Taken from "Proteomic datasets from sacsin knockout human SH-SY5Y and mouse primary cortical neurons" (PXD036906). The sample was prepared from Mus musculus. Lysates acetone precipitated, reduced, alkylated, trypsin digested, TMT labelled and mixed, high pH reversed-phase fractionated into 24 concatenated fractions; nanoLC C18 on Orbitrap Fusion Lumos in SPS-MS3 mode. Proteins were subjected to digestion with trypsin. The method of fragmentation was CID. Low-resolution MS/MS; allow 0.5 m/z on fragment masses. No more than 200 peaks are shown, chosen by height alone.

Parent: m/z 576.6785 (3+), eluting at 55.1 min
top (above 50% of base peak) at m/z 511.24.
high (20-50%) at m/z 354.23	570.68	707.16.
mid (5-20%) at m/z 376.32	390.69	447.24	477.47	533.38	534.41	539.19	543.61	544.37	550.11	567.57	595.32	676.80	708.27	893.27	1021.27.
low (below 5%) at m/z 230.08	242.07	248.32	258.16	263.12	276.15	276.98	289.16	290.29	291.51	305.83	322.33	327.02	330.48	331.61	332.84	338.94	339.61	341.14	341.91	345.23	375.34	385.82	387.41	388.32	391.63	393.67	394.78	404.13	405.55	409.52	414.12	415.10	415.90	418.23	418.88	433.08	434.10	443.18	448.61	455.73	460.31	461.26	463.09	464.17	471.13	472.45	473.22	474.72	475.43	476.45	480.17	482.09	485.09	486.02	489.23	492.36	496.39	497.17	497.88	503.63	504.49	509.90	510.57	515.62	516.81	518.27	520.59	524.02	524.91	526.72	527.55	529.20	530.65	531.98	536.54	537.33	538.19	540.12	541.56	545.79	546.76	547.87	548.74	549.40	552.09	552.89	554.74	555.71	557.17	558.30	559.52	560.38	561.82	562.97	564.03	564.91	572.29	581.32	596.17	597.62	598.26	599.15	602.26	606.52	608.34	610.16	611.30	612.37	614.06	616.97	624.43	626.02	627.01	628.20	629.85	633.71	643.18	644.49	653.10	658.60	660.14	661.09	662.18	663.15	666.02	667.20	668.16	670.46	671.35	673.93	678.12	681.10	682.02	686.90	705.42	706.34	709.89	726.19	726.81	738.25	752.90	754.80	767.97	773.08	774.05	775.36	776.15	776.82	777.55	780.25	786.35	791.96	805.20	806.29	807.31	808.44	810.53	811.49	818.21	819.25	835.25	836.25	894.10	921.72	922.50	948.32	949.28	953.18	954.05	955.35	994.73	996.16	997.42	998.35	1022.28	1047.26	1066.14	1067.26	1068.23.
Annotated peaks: y1 376.32, y2 539.19, y3 610.16, y4 707.16, y4++ 354.23, y5 835.25, y5++ 418.23, b4++ 341.14, b5 780.25, b5++ 390.69, b6 893.27, b6++ 447.24, b7 1021.27, b7++ 511.24, b8++ 559.52, b9++ 595.32, b10++ 676.80, a2 497.17, precursor-H2O+++ 570.68, y2 isotope 540.12, y3 isotope 611.30, y4 isotope 708.27, y5 isotope 836.25, b6 isotope 894.10, b7 isotope 1022.28
Shortlist: {"(tmt)-TH(cam)GVVIQPAYK(tmt)": "leaning, 65%"}